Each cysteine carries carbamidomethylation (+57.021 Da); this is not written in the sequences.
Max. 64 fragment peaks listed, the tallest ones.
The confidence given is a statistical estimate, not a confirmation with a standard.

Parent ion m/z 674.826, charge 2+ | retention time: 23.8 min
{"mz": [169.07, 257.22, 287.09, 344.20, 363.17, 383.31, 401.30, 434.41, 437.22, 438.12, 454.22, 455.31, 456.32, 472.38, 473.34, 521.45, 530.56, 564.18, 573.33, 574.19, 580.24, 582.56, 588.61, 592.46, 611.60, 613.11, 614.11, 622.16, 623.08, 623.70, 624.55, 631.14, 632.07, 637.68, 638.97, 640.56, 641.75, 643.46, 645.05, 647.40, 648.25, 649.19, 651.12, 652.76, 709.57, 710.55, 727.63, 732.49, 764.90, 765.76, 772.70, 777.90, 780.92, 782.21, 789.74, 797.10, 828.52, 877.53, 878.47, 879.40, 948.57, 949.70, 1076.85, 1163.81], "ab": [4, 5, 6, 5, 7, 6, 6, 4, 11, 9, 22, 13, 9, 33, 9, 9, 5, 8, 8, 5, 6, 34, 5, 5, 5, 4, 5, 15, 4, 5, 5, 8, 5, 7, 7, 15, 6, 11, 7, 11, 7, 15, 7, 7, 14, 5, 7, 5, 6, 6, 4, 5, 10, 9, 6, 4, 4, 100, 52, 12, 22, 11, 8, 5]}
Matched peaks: {"363.17": "y3 +STR", "434.41": "y4 +A", "521.45": "y5 +S", "709.57": "y7 +ST", "877.53": "y9 +PA", "948.57": "y10 +A", "1076.85": "y11 +Q", "1163.81": "y12 +S", "582.56": "y12(2+)", "401.30": "b4", "472.38": "b5 +A", "640.56": "b7 +PA", "727.63": "b8 +S", "828.52": "b9 +T", "169.07": "b2-NH3", "383.31": "b4-H2O", "454.22": "b5-H2O", "473.34": "b5 M+1", "641.75": "b7 M+1", "878.47": "y9 M+1", "949.70": "y10 M+1"}
Rank 1: GQSQAPASTSASTR
Match confidence: 99%
Calculated monoisotopic mass: 1347.6379 Da | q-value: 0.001 | Source protein: A-kinase anchor protein 13 (AKAP13, Q12802) | Neutral mass: 1347.637 Da | Specificity: one end was not made by the enzyme | Stretches of unproven order: G1-Q2, P6-A7, S12-R14

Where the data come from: The biological material was derived from Homo sapiens. Conditions of this sample: strain: 38HK (HPV38 E6/E7-transformed keratinocytes); material: nuclear protein extract; extract: tandem affinity purification (IgG then calmodulin). The proteins were cleaved with trypsin. These are CID spectra acquired on LTQ Orbitrap Elite. Fragment tolerance: 0.5 m/z.